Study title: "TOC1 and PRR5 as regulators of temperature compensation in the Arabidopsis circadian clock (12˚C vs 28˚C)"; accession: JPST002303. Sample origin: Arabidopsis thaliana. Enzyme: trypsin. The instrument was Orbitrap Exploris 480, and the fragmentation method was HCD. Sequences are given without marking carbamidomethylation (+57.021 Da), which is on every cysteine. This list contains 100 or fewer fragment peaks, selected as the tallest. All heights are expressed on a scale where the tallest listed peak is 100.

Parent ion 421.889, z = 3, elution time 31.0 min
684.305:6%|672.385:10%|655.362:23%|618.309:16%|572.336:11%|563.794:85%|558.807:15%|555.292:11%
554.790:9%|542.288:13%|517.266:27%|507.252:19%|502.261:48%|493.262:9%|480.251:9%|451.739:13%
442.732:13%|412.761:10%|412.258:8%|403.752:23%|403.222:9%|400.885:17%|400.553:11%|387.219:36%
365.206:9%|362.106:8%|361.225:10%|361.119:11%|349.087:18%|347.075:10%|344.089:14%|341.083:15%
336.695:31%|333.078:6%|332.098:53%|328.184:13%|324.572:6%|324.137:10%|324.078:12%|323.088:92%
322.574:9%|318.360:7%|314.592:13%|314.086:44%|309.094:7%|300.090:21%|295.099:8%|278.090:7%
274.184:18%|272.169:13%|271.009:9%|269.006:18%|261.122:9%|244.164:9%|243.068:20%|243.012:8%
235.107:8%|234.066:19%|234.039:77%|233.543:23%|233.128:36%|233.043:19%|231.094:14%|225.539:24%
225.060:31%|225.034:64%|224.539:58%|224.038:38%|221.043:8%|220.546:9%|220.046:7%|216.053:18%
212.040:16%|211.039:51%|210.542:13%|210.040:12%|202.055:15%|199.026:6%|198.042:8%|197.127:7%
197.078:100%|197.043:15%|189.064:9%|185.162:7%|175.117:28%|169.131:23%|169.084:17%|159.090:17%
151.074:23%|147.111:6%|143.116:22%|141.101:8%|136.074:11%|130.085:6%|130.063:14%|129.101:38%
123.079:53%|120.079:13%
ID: M[Oxidation]LTETPFRPR (prob. 99%)
Modifications: oxidation on M1
Formula: C55H90N16O16S
Theoretical neutral mass: 1262.6441 Da
Precursor neutral mass: 1262.645 Da
Order not shown by the fragments: P6-R8
Fragment assignments:
120.079: imm F
175.117: y1
197.127: b2-CH4SO
233.128: a2
261.122: b2
272.169: y2
328.184: y5-NH3++
336.695: y5++
387.219: y6++
400.553: prec-CH4SO+++
442.732: y7-H2O++
451.739: y7++
493.262: y8-H2O++
502.261: y8++
558.807: y9++
655.362: y5-NH3
672.385: y5